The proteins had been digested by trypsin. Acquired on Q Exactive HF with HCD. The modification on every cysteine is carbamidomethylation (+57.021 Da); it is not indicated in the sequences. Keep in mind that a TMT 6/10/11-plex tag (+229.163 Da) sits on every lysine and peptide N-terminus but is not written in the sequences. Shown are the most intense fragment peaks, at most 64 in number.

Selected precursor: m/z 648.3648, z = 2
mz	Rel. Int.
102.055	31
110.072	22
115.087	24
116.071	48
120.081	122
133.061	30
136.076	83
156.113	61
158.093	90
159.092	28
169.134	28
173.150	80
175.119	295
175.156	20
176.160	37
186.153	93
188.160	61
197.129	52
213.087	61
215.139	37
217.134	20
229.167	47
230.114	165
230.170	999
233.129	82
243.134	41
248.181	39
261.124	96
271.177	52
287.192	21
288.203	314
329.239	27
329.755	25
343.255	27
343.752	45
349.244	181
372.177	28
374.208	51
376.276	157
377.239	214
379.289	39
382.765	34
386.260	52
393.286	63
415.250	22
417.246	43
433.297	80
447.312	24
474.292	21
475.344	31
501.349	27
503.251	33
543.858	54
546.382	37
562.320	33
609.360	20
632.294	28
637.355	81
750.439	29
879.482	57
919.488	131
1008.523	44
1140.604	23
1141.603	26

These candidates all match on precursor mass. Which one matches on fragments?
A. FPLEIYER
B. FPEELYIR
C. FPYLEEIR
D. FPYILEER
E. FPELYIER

Choose C, FPYLEEIR. Matching b and y ions: 4 for A, 6 for B, 10 for C, 6 for D and 6 for E.

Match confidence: 99%
Peaks accounted for:
102.055	E immonium
120.081	F immonium
136.076	Y immonium
158.093	y1-17
175.119	y1
230.170	cleaved tag
271.177	y2-17
288.203	y2
349.244	a1
372.177	internal LEE
374.208	internal PYL
377.239	b1
417.246	y3
474.292	b2
503.251	internal PYLE
609.360	a3
632.294	internal PYLEE
637.355	b3
750.439	b4
879.482	b5
919.488	y7
1008.523	b6